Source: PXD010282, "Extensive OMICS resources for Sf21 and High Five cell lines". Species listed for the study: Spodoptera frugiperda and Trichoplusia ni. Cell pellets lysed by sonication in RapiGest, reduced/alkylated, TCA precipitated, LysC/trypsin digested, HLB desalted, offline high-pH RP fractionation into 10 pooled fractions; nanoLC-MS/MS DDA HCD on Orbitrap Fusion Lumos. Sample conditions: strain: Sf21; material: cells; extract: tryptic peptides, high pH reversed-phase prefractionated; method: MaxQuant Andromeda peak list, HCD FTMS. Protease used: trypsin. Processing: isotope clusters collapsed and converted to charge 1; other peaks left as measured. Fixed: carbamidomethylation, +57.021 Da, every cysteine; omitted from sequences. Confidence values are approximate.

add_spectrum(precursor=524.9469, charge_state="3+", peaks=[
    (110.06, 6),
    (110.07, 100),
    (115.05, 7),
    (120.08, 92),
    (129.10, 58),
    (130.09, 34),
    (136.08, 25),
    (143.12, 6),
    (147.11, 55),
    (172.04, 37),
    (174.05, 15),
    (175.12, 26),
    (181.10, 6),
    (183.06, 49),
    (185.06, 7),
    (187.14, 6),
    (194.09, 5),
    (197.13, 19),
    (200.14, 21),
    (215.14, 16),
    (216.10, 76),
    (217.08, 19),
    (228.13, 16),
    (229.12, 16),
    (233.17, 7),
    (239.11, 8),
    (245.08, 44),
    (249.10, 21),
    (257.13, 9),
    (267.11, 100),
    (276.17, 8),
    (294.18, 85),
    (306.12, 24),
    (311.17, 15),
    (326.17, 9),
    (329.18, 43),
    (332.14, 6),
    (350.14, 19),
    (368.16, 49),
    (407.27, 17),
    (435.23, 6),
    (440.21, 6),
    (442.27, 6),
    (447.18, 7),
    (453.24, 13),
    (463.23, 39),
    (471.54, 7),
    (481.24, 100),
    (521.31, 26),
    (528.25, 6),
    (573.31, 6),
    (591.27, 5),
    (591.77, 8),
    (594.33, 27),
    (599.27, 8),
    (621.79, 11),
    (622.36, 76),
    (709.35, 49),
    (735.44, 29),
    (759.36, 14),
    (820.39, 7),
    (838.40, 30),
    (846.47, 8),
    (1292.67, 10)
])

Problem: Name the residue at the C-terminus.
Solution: That is lysine (K).

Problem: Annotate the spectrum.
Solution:
110.07	immonium H
120.08	immonium F
129.10	y1-H2O
130.09	y1-NH3
147.11	y1
187.14	internal TL-CO
197.13	internal TL-H2O
200.14	internal NI-CO
215.14	internal TL
216.10	internal TN
217.08	internal DE-CO
228.13	internal NI
229.12	internal LD
239.11	a2
245.08	internal DE
249.10	b2-H2O
267.11	b2
276.17	y2-H2O
294.18	y2
311.17	internal LTN-H2O
329.18	internal LTN
350.14	b3-H2O
368.16	b3
407.27	y3
442.27	internal LTNI
453.24	a4
463.23	b4-H2O
481.24	b4
521.31	y4
594.33	b5
622.36	y5
709.35	b6
735.44	y6
820.39	b7-H2O
838.40	b7
846.47	y7-H2O

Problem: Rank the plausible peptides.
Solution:
* HETLLDELTNIFK (very high, 99%)

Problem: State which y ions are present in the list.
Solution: y1, y2, y3, y4, y5 and y6.

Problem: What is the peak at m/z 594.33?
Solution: m/z 594.33 = b5; the first 5 residues (HETLL), charge 1+.

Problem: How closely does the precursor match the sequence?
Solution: theoretical_mz=524.9471; error=-0.4 ppm.

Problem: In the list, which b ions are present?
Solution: b2, b3, b4, b5, b6 and b7.